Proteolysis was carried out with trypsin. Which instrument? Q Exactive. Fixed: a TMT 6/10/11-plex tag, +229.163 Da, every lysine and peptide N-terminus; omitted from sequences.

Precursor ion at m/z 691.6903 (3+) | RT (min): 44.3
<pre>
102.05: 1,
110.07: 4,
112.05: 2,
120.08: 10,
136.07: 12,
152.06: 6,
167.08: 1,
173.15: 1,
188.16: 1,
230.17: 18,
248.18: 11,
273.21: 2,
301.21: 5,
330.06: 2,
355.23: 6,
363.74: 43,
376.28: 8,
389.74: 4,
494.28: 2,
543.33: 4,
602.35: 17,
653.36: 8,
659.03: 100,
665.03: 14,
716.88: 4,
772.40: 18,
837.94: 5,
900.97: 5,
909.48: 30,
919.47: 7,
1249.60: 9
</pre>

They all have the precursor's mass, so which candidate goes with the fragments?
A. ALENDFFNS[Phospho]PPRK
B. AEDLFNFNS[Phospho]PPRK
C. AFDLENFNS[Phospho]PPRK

Option A, ALENDFFNS[Phospho]PPRK. Matched ions (b and y): 6 for A, 4 for B and 4 for C.

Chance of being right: 99%
Ions assigned:
imm(E) 102.05
imm(F) 120.08
intact tag 230.17
a1 273.21
b1 301.21
y4-17(2+) 355.23
y4(2+) 363.74
y1 376.28
b3 543.33
y8-98(2+) 602.35
p-98(3+) 659.03
y10-98(2+) 716.88
b5 772.40
y12-98(2+) 837.94
b6 919.47
b9-98 1249.60